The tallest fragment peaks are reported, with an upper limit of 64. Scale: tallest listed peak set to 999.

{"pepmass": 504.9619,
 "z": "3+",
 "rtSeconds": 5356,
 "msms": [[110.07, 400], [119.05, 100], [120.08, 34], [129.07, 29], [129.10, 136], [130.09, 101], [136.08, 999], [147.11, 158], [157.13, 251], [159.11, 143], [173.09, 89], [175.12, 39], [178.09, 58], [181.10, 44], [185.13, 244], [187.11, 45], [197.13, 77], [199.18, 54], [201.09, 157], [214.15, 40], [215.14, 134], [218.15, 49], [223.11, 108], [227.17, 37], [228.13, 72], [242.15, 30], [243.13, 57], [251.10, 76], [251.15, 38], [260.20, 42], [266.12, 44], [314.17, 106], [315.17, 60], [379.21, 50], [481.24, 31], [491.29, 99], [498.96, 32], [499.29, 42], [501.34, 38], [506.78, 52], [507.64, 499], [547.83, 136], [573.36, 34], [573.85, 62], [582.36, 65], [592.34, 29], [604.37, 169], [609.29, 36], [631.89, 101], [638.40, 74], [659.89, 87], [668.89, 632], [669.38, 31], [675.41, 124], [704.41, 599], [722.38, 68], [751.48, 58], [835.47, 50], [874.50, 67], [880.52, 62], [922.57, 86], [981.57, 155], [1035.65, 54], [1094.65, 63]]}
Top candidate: YSVQLLT(-h2o)PANLLAK
How sure: 65%
Neutral mass: 1511.864 Da
Annotation: 129.10 y1-H2O, 130.09 y1-NH3, 136.08 imm Y, 147.11 y1, 218.15 y2, 223.11 a2, 251.10 b2, 315.17 internal-SVQ, 498.96 precursor-H2O³⁺, 499.29 precursor-NH3³⁺, 573.36 y11-H2O²⁺, 573.85 y11-NH3²⁺, 582.36 y11²⁺, 631.89 y12²⁺, 675.41 y13²⁺, 922.57 y9, 1035.65 y10

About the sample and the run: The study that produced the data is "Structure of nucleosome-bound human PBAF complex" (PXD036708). The sample material stems from Homo sapiens. PBAF (expressed in Expi293F cells) mixed 1:1 with acetylated nucleosome plus ADP-BeF3, cross-linked with DSS, acetone precipitated, reduced, alkylated, trypsin digested, C18 desalted; EASY-nLC, Q Exactive DDA, pLink2 analysis. Recorded for this sample: strain: Expi293F; material: purified recombinant PBAF complex bound to acetylated nucleosome; treatment: DSS cross-linking with ADP-BeF3. The proteins had been digested by trypsin. Note that the data were acquired on Q Exactive with HCD fragmentation.